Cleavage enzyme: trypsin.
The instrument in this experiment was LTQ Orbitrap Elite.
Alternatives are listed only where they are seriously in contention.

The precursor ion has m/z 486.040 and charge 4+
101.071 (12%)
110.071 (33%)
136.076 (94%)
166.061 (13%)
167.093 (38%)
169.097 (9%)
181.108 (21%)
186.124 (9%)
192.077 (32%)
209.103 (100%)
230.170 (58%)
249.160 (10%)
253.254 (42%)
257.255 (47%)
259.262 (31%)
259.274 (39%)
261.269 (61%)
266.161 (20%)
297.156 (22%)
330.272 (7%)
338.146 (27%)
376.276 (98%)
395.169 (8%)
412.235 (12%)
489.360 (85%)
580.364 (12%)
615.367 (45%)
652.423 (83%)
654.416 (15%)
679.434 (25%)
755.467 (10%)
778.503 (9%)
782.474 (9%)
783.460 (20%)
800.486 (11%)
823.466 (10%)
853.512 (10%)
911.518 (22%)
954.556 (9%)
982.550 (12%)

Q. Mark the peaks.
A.
101.071 immonium Q
110.071 immonium H
136.076 immonium Y
169.097 internal PA
181.108 a2
209.103 b2
230.170 whole tag
297.156 internal PAQ
338.146 b3
376.276 y1
395.169 b4
412.235 b6++
489.360 y2
615.367 internal EGAK(tmt)
652.423 y3
654.416 internal K(tmt)PAQ
823.466 b6

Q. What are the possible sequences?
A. AHEGAK(tmt)PAQAVYLK(tmt) (0.99)